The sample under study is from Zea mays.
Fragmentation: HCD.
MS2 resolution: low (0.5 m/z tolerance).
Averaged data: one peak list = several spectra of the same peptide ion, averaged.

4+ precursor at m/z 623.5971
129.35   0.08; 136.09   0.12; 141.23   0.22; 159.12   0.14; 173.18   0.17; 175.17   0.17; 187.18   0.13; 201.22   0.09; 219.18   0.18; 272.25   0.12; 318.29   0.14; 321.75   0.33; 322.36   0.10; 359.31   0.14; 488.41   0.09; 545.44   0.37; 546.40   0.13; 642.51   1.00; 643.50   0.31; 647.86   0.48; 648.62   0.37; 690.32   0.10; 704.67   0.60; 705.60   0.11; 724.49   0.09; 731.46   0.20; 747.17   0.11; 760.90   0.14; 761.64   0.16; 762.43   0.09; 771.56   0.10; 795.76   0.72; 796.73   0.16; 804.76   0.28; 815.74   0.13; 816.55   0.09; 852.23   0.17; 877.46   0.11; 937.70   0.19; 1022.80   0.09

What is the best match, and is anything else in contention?
FAVIGTHRPSVEIISLEPGEALR
Certainty: near certain
Also possible: n/a

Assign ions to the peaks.
175.17 [y1], 359.31 [y3], 545.44 [y5], 642.51 [y6], 321.75 [y6 2+], 771.56 [y7], 219.18 [b2], 318.29 [b3], 647.86 [b12 2+], 704.67 [b13 2+], 760.90 [b14 2+], 804.76 [b15 2+], 201.22 [b2-H2O], 795.76 [b15-H2O 2+], 852.23 [b16-H2O 2+], 488.41 [b5 or y4], 546.40 [y5 isotope], 643.50 [y6 isotope]